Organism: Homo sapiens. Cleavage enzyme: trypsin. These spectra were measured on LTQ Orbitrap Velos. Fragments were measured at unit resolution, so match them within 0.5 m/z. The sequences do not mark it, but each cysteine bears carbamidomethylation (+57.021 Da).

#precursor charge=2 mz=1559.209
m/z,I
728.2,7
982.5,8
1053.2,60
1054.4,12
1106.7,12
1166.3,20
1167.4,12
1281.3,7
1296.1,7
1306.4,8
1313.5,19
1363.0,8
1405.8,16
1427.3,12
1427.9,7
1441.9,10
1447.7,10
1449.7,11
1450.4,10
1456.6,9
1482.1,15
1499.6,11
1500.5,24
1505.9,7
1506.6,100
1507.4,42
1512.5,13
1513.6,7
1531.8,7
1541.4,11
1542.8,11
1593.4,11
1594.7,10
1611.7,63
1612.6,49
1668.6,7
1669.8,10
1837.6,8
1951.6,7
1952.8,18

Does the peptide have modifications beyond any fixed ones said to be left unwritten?
No, nothing to report.

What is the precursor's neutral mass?
The value is 3116.403 Da, the product of (m/z − 1.00728) and 2.

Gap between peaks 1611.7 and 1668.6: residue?
That is a gap of 56.9, so it matches glycine (G) (residue mass 57.0).

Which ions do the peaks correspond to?
| m/z | ion |
|---|---|
| 1053.2 | y10 |
| 1166.3 | y11 +I |
| 1281.3 | y12 +D |
| 1449.7 | y14 +PA |
| 1506.6 | y15 +G |
| 1306.4 | y26^2 |
| 1363.0 | y27^2 +L |
| 1427.3 | y28^2 +E |
| 982.5 | b9 |
| 1313.5 | b12 +SED |
| 1512.5 | b14 +QA |
| 1611.7 | b15 +V |
| 1668.6 | b16 +G |
| 1951.6 | b19 +PAD |
| 1405.8 | b27^2 |
| 1499.6 | b29^2 +TS |
| 1594.7 | b15-NH3 |
| 1054.4 | y10 iso1 |
| 1167.4 | y11 iso1 |
| 1507.4 | y15 iso1 |
| 1513.6 | b14 iso1 |
| 1612.6 | b15 iso1 |

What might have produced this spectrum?
YTELPHGAISEDQAVGPADIPCDSTGQTST, confident, 99%